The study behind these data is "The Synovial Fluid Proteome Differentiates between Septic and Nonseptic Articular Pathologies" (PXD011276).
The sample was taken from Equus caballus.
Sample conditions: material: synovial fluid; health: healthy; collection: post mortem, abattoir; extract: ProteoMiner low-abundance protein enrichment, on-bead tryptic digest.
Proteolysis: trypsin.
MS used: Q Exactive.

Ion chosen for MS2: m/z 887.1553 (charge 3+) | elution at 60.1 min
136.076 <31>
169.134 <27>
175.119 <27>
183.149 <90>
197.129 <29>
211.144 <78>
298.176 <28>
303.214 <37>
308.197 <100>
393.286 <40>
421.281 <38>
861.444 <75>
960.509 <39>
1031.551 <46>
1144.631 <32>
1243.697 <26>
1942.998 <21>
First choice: LPPLPVTPGMEGAGVVIAVGEGVTDRK (0.90)
Elemental formula: C118H199N31O36S
Calculated monoisotopic mass: 2658.4415 Da
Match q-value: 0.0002
Source protein: Synaptic vesicle membrane protein VAT-1 homolog (VAT1, F6XC16)
Taxon: Equus caballus
Interpreted peaks: [(169.134, "int PV-28"), (183.149, "a2"), (197.129, "int PV"), (211.144, "b2"), (298.176, "int PVT"), (303.214, "y2"), (308.197, "b3"), (393.286, "a4"), (421.281, "b4"), (861.444, "y8"), (960.509, "y9"), (1031.551, "y10"), (1144.631, "y11"), (1243.697, "y12")]